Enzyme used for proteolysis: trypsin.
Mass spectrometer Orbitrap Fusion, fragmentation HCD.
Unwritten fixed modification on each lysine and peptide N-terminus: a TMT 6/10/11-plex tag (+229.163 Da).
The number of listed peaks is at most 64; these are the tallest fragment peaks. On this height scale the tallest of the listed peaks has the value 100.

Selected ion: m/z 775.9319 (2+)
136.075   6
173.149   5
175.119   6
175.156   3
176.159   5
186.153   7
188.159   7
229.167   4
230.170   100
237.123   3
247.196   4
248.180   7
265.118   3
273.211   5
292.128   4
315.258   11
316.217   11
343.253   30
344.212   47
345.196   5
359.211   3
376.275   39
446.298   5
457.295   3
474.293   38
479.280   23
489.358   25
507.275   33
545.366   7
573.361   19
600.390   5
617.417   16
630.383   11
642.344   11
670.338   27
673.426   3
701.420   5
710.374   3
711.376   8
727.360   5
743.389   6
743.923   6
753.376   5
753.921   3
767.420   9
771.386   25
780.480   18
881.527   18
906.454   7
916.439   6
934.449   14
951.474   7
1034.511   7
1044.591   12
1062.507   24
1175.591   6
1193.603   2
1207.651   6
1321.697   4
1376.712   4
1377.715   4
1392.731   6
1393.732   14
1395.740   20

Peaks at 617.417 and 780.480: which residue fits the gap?
The peaks are 163.063 apart, matching tyrosine (Y) with residue mass 163.063.

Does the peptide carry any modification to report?
No, none to report.

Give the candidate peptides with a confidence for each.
{"NYYTYQLK": 0.99}

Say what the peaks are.
136.075 → immonium Y
230.170 → intact tag
237.123 → int(YT-CO)
265.118 → int(YT)
292.128 → int(YQ)
316.217 → a1
344.212 → b1
376.275 → y1
479.280 → a2
489.358 → y2
507.275 → b2
600.390 → y3-NH3
617.417 → y3
642.344 → a3
670.338 → b3
743.389 → a4
753.376 → b4-H2O
767.420 → precursor-NH3^2
771.386 → b4
780.480 → y4
881.527 → y5
906.454 → a5
916.439 → b5-H2O
934.449 → b5
1034.511 → a6
1044.591 → y6
1062.507 → b6
1175.591 → b7
1207.651 → y7

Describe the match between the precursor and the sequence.
Expected m/z 775.9346; deviation -3.5 ppm.

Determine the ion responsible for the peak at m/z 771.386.
The ion b4 gives the peak at m/z 771.386; it corresponds to the first 4 residues (NYYT), charge 1+.

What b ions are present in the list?
b1, b2, b3, b4, b5, b6 and b7.

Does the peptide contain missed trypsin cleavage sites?
Missed sites: 0.